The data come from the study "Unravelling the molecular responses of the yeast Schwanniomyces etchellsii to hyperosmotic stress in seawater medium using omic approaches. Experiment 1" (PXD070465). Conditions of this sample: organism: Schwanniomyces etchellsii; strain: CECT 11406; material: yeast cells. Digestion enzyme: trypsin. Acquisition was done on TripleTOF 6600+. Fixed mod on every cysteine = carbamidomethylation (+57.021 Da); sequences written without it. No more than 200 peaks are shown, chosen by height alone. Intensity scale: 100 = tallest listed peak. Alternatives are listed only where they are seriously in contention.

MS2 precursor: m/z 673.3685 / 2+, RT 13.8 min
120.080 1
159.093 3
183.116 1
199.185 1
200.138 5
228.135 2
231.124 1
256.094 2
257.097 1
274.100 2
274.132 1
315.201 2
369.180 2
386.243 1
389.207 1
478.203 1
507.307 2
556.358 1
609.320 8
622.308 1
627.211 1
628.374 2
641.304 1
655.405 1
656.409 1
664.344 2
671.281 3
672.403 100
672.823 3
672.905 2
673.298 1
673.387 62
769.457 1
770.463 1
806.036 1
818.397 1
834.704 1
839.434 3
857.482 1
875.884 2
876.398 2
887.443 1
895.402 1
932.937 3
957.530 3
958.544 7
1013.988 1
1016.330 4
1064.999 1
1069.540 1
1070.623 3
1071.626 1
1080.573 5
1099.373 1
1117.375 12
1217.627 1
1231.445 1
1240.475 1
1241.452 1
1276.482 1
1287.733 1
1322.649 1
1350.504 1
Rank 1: KHGAIPLSTYMK - fairly confident
Molecular formula: C61H100N16O16S
Explained intensity: 7%
Matched peaks: 507.307 = b5 | 609.320 = y11++ | 839.434 = y7 | 1080.573 = y10 | 1217.627 = y11